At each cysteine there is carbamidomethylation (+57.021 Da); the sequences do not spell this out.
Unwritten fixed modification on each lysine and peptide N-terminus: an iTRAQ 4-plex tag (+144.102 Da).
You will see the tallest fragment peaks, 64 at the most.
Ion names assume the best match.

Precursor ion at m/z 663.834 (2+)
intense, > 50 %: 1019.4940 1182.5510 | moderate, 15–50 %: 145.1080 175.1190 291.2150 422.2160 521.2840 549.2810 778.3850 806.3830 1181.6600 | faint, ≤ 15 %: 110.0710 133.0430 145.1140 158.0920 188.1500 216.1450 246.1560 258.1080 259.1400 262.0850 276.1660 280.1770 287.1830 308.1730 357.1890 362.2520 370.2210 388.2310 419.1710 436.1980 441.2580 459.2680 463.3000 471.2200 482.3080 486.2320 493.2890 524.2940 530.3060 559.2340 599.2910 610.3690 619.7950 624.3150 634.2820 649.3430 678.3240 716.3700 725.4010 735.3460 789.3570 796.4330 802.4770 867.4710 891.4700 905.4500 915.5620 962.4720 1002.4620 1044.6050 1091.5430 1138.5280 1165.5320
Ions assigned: y(9) = 1019.4940 | y(1) = 175.1190 | intact tag = 145.1080 | y(4) = 549.2810 | b(3) = 422.2160 | b(6) = 778.3850 | b(4) = 521.2840 | y(6) = 806.3830 | b(5) = 649.3430 | y(8) = 962.4720 | a(4) = 493.2890 | y(3)-NH3 = 419.1710 | y(5) = 678.3240 | b(1) = 308.1730 | y(2) = 276.1660 | int QE = 258.1080 | y(3) = 436.1980 | y(1)-NH3 = 158.0920 | a(1) = 280.1770 | y(2)-NH3 = 259.1400 | y(6)-NH3 = 789.3570 | y(7) = 905.4500 | b(7) = 891.4700 | y(9)-NH3 = 1002.4620 | imm C(cam) = 133.0430 | int CT = 262.0850
Putative IDs:
1) YGGVQEICTR (almost certain)
PTMs: only the fixed ones
Formula: C53[13C]3H91N16[15N]O18S
Monoisotopic mass: 1325.6520 Da
Matched intensity: 50%
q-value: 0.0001
From protein: Plasma membrane calcium-transporting ATPase 4 (Atp2b4, Q6Q477)
Location: 48-57

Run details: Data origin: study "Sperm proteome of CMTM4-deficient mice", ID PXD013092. Material from Mus musculus was analysed. enzyme=trypsin. What were the spectra measured on? Q Exactive.